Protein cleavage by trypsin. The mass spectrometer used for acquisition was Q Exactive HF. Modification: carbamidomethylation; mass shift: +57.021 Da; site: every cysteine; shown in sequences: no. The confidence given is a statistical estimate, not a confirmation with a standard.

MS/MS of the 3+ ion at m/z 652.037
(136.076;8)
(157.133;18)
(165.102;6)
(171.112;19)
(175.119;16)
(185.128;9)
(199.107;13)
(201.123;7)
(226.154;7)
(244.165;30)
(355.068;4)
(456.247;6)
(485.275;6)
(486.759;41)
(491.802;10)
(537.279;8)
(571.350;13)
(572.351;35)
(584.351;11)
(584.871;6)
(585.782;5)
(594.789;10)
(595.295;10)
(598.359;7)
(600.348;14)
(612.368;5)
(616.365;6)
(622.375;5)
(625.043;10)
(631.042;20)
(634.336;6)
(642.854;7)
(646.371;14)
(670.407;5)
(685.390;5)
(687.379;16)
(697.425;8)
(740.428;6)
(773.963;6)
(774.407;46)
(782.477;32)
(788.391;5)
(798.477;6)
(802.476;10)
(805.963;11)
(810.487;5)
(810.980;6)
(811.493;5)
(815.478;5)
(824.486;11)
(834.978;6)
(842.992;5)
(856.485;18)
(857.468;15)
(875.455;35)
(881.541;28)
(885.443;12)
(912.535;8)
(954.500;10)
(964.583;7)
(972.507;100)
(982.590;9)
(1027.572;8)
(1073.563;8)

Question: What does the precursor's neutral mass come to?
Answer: 1953.089 Da, the result of (m/z minus 1.00728) times 3.

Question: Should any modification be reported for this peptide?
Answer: No modification to report.

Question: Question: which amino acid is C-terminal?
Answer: R, that is, arginine.

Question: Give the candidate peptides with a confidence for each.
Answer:
1. AILKADLGVTPTSDGNIIR, 99%

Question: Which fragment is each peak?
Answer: 175.119 y1 +R; 572.351 y5; 687.379 y6 +D; 774.407 y7 +S; 875.455 y8 +T; 972.507 y9 +P; 486.759 y9(2+); 1073.563 y10 +T; 537.279 y10(2+); 185.128 b2 +AI; 612.368 b6; 782.477 b8 +LG; 881.541 b9 +V; 982.590 b10 +T; 491.802 b10(2+); 954.500 y9-H2O; 964.583 b10-H2O; 157.133 a2; 171.112 internal LG; 199.107 internal TP; 201.123 internal VT